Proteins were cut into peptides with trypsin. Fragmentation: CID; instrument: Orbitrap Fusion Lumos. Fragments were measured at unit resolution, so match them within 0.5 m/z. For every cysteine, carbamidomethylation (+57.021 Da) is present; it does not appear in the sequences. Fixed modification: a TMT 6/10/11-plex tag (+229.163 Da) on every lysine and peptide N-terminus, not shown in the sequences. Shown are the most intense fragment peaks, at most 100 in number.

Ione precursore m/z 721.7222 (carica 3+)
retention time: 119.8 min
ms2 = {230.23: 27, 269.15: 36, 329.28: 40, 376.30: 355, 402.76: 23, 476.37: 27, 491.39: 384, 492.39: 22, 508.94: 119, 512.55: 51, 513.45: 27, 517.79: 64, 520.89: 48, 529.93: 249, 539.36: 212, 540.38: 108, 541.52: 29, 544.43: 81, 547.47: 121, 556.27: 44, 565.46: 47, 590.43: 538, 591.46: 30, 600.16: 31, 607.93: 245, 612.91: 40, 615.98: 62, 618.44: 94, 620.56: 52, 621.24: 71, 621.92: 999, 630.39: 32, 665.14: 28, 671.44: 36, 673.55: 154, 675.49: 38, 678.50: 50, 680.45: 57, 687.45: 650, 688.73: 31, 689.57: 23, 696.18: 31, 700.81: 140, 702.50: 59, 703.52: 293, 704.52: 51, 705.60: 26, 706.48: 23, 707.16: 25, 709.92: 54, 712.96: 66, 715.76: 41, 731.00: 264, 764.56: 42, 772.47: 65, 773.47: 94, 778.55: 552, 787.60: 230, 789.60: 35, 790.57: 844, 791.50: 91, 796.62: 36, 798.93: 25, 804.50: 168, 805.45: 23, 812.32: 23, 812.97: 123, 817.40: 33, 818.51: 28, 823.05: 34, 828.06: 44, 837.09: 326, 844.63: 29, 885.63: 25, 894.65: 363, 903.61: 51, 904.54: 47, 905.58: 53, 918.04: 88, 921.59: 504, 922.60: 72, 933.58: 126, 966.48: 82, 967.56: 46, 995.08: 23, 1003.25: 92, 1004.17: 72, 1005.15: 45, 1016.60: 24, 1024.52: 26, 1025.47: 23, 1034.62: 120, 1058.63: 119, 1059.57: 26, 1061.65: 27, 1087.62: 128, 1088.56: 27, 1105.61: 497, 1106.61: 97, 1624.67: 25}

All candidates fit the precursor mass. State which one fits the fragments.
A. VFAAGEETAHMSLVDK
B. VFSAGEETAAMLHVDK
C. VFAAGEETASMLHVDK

(A)

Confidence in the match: 99%
Fragment ions:
- 329.28: b1
- 376.30: y1
- 476.37: b2
- 491.39: y2
- 492.39: y2 isotope
- 508.94: b8-H2O(2+)
- 517.79: b8(2+)
- 529.93: y7(2+)
- 544.43: b9-H2O(2+)
- 547.47: b3
- 565.46: y8(2+)
- 590.43: y3
- 591.46: y3 isotope
- 615.98: y9(2+)
- 618.44: b4
- 621.92: b10(2+)
- 675.49: b5
- 680.45: y10(2+)
- 687.45: b11(2+)
- 703.52: y4
- 704.52: y4 isotope
- 731.00: b12(2+)
- 773.47: y12(2+)
- 778.55: b13-H2O(2+)
- 787.60: b13(2+)
- 790.57: y5
- 791.50: y5 isotope
- 804.50: b6
- 805.45: b6 isotope
- 837.09: b14(2+)
- 844.63: y14(2+)
- 894.65: b15(2+)
- 903.61: y6-H2O
- 905.58: a7
- 918.04: y15(2+)
- 921.59: y6
- 922.60: y6 isotope
- 933.58: b7
- 1016.60: b8-H2O
- 1034.62: b8
- 1058.63: y7
- 1059.57: y7 isotope
- 1087.62: b9-H2O
- 1088.56: b9-H2O isotope
- 1105.61: b9
- 1106.61: b9 isotope